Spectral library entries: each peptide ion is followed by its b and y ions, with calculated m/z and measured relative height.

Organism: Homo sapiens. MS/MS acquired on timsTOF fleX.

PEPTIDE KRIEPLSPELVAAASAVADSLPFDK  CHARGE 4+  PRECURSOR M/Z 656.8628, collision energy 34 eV
681.85 = 90.5 y14++
892.44 = 100.0 y8+
991.51 = 61.9 y9+
1050.59 = 85.7 b9+
1062.55 = 69.0 y10+

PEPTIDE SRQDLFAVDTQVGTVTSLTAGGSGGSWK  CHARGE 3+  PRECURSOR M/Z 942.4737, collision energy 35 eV
806.38 = 91.8 y9+
818.42 = 75.3 b7+
859.94 = 74.0 b16++
903.46 = 67.1 b17++
907.43 = 31.5 y10+
917.48 = 58.9 b8+
954.97 = 20.5 y20++
960.00 = 100.0 b18++
1010.52 = 54.8 b19++
1020.51 = 46.6 y11+
1046.04 = 50.7 b20++
1107.54 = 27.4 y12+

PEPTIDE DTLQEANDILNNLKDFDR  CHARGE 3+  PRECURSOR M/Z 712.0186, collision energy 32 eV
902.94 = 83.3 y15++
959.49 = 100.0 y16++
1000.46 = 48.1 b9+
1021.51 = 72.2 y8+
1134.59 = 25.9 y9+

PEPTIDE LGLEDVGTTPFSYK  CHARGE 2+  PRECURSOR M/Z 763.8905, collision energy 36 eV
843.42 = 85.2 y7+
900.45 = 77.8 y8+
983.50 = 100.0 b10+
999.51 = 24.1 y9+
1114.54 = 74.1 y10+

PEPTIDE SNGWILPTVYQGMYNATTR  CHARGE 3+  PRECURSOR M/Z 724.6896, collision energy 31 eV
856.40 = 15.8 y7+
869.45 = 30.3 b8+
913.42 = 80.3 y8+
968.52 = 34.2 b9+
1041.48 = 100.0 y9+
1131.58 = 48.7 b10+

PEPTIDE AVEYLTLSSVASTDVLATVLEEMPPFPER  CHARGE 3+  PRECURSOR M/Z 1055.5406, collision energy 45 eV
677.35 = 37.3 b6+
758.38 = 79.6 y13++
873.43 = 16.9 y7+
1002.47 = 16.9 y8+
1051.53 = 20.3 y19++
1063.57 = 39.0 b10+
1131.51 = 18.6 y9+
1536.78 = 100.0 b15+

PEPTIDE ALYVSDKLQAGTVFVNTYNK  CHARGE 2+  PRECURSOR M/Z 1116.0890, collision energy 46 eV
639.31 = 100.0 y5+
885.45 = 67.4 y7+
890.50 = 72.1 b8+
1018.56 = 27.9 b9+
1089.59 = 58.2 b10+

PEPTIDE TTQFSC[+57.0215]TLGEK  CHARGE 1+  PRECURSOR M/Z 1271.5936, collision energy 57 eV
939.42 = 28.6 b8+
941.44 = 81.6 y8+
996.45 = 51.0 b9+
1069.50 = 24.5 y9+
1125.49 = 100.0 b10+

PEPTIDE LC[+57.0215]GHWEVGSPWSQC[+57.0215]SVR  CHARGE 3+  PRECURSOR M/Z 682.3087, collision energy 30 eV
882.39 = 67.1 b7+
922.42 = 59.5 y7+
939.41 = 65.8 b8+
1019.47 = 64.6 y8+
1026.45 = 100.0 b9+
1123.50 = 26.6 b10+

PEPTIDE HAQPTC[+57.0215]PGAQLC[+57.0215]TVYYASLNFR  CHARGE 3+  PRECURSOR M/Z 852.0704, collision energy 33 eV
853.42 = 27.0 y14++
870.45 = 35.1 y7+
920.40 = 10.8 b9+
924.41 = 76.6 b16++
930.46 = 76.6 y16++
959.93 = 27.0 b17++
1003.45 = 42.3 b18++
1033.51 = 100.0 y8+
1048.46 = 37.8 b10+
1109.52 = 20.7 y19++
1132.58 = 9.9 y9+
1161.55 = 43.2 b11+

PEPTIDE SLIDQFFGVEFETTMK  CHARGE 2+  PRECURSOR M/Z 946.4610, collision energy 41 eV
851.43 = 100.0 b7+
885.40 = 12.2 y7+
908.45 = 69.5 b8+
984.47 = 76.8 y8+
1007.52 = 74.4 b9+
1041.49 = 84.1 y9+

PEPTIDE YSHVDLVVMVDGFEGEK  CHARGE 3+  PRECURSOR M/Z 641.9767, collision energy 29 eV
796.38 = 42.0 b14++
814.41 = 87.6 b7+
880.40 = 12.3 y8+
913.48 = 53.1 b8+
1011.45 = 90.1 y9+
1044.52 = 100.0 b9+
1110.51 = 16.1 y10+

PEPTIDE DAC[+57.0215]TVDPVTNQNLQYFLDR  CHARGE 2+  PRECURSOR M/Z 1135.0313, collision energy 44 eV
448.15 = 32.5 b4+
954.50 = 32.5 y7+
959.41 = 32.5 b9+
1068.55 = 100.0 y8+
1073.46 = 15.6 b10+

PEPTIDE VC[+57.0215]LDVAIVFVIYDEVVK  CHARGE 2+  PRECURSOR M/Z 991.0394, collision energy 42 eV
752.38 = 89.7 y6+
865.47 = 41.0 y7+
870.48 = 33.3 b8+
964.53 = 14.1 y8+
1017.54 = 100.0 b9+
1111.60 = 96.1 y9+
1210.67 = 98.7 y10+